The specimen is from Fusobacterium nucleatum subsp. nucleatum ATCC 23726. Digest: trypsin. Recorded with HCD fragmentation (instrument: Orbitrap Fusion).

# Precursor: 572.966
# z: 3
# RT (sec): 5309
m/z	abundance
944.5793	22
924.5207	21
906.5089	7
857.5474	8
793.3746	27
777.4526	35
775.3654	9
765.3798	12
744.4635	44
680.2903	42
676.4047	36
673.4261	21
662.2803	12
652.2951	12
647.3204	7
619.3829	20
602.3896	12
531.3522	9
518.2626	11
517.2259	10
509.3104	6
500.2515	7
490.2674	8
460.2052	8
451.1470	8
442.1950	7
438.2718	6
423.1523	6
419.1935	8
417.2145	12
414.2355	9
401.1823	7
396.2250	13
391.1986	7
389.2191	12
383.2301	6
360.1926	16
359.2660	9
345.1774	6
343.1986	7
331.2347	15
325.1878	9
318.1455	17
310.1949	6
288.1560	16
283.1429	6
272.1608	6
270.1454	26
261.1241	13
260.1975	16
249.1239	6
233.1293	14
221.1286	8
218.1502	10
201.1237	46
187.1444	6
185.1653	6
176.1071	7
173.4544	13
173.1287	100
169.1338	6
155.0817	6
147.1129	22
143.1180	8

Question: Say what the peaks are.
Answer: 680.2903 [b(6)]; 676.4047 [y(6)]; 777.4526 [y(7)]; 793.3746 [b(7)]; 147.1129 [y(1)]; 924.5207 [y(8)]; 619.3829 [y(5)]; 318.1455 [int(GPY)]; 360.1926 [int(PYV)]; 260.1975 [y(2)]; 652.2951 [a(6)]; 765.3798 [a(7)]; 662.2803 [b(6)-H2O]; 417.2145 [int(GPYV)]; 517.2259 [b(5)]; 359.2660 [y(3)]; 775.3654 [b(7)-H2O]; 451.1470 [int(DN[Deamidated]GY)]; 460.2052 [b(4)]; 419.1935 [int(TGPY)]; 906.5089 [y(8)-H2O]; 442.1950 [b(4)-H2O]; 345.1774 [b(3)]; 310.1949 [y(5)++]

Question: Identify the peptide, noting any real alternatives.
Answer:
1. KTDN[Deamidated]GYIFTGPYVIK | very high

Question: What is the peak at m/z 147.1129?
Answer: Peak at m/z 147.1129, assigned y(1): the last residue (K), charge 1+.

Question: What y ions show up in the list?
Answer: y1, y2, y3, y5, y6, y7 and y8.